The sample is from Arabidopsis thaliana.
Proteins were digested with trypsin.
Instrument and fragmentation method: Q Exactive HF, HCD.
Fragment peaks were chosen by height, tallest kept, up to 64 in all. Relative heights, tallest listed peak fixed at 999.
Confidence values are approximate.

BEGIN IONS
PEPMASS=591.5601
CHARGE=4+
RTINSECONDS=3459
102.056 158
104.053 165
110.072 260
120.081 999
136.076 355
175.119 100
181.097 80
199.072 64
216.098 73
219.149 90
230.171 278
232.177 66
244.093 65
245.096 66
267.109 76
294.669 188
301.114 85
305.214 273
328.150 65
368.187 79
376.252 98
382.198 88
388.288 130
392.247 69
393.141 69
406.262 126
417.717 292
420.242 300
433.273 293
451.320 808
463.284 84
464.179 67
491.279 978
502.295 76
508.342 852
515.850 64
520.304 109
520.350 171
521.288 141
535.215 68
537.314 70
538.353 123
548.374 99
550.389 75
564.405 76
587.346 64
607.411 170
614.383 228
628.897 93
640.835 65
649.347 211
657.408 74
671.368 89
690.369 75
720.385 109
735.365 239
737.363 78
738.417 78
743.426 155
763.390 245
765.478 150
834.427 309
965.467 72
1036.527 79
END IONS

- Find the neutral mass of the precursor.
  Neutral mass: 2362.211 Da; formula: (m/z − 1.00728) × 4.

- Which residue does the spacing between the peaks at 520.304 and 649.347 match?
  The difference is 129.043, which corresponds to glutamate (E), residue mass 129.043.

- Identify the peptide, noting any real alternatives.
  - [+304.2071]-QSENAMAYDNAVSAVGK[+304.2071] [99%]

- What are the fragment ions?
  508.342 is y2 | 451.320 is y1 | 136.076 is imm. Y | 834.427 is b5 | 433.273 is b1 | 305.214 is tag ion | 763.390 is b4 | 649.347 is b3 | 607.411 is y3 | 104.053 is imm. M | 102.056 is imm. E | 765.478 is y5 | 520.304 is b2 | 301.114 is internal DNA | 502.295 is b2-H2O | 965.467 is b6 | 393.141 is internal YDN | 464.179 is internal AYDN